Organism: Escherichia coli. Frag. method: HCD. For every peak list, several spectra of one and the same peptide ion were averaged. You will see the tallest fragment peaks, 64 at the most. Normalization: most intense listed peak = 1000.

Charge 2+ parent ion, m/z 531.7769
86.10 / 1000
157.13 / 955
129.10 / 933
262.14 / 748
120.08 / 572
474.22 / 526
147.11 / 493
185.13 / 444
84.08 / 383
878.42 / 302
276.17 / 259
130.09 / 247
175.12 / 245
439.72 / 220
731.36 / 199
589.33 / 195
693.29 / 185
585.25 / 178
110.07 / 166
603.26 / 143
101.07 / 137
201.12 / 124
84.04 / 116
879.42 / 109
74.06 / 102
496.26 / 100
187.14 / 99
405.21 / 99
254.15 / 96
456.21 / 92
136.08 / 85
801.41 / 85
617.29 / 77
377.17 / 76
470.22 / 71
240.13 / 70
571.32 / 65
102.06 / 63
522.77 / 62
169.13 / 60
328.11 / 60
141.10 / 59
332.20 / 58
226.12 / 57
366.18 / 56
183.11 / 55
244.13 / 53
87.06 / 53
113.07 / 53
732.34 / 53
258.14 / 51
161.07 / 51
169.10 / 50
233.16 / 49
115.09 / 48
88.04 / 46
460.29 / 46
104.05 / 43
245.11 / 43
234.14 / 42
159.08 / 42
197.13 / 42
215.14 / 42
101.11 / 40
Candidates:
- ALFKEPN[Deamidated]DK [very high]
PTMs: deamidation on N7; Calculated mass: 1061.5393 Da; Share of listed intensity explained: 81%; Protein: Glutamate/aspartate import solute-binding protein (gltI, P37902); Residues: 291-299; Species: Escherichia coli; Residues whose order the peaks leave open: none
Assigned peaks: 147.11 -> y1 +K, 262.14 -> y2 +D, 377.17 -> y3 +N[Deamidated], 474.22 -> y4 +P, 603.26 -> y5 +E, 731.36 -> y6 +K, 366.18 -> y6(2+), 878.42 -> y7 +F, 439.72 -> y7(2+), 496.26 -> y8(2+) +L, 185.13 -> b2 +AL, 332.20 -> b3 +F, 460.29 -> b4 +K, 589.33 -> b5 +E, 801.41 -> b7 +PN[Deamidated], 129.10 -> y1-18, 130.09 -> y1-17, 244.13 -> y2-18, 245.11 -> y2-17, 456.21 -> y4-18, 585.25 -> y5-18, 571.32 -> b5-18, 157.13 -> a2, 522.77 -> parent-18(2+), 240.13 -> int(KE-18), 258.14 -> int(KE), 276.17 -> int(FK), 328.11 -> int(PN[Deamidated]D), 405.21 -> int(FKE), 470.22 -> int(KEPN[Deamidated]), 84.04 -> imm E-18, 84.08 -> imm K-17, 86.10 -> imm L/I, 88.04 -> imm D, 101.11 -> imm K, 102.06 -> imm E, 120.08 -> imm F, 879.42 -> y7 13C